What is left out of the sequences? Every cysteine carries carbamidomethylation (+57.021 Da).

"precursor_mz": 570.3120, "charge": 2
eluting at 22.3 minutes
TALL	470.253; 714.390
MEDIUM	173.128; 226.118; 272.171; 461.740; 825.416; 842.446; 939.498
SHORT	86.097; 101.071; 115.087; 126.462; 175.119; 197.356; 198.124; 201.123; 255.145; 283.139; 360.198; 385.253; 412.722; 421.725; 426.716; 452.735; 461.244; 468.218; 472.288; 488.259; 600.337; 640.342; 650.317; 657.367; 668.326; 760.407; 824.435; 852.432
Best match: SLPQGGQSIPR, high, 99%
Chemical formula: C48H82N16O16
Monoisotopic mass: 1138.6095 Da
Bond coverage: 9 of 10
Protein match: Uncharacterized protein (SMACR_04373, A0A8S8ZHL8)
Position in protein: 7-17
Taxon: Sordaria macrospora
Peptide ends: one end was not made by the enzyme
Order taken from the database: S1-L2
Fragment matches:
86.097: immonium L/I
101.071: immonium Q
173.128: a2+
175.119: y1+
198.124: internal-PQ-CO
201.123: b2+
226.118: internal-PQ
255.145: y2-NH3+
272.171: y2+
283.139: internal-PQG
385.253: y3+
412.722: y8-H2O++
421.725: y8++
461.244: y9-H2O++
461.740: y9-NH3++
468.218: internal-PQGGQ
470.253: y9++
472.288: y4+
600.337: y5+
640.342: y6-NH3+
650.317: b7-H2O+
657.367: y6+
668.326: b7+
714.390: y7+
824.435: y8-H2O+
825.416: y8-NH3+
842.446: y8+
939.498: y9+

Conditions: Species sampled: Sordaria macrospora. Recorded for this sample: strain: R19027 (wild type); genotype: wild type; genome: PRJNA391581; material: mycelium; time: 7 days; medium: BMM liquid medium; method: trypsin digestion, pH 8. Proteolytic enzyme: trypsin.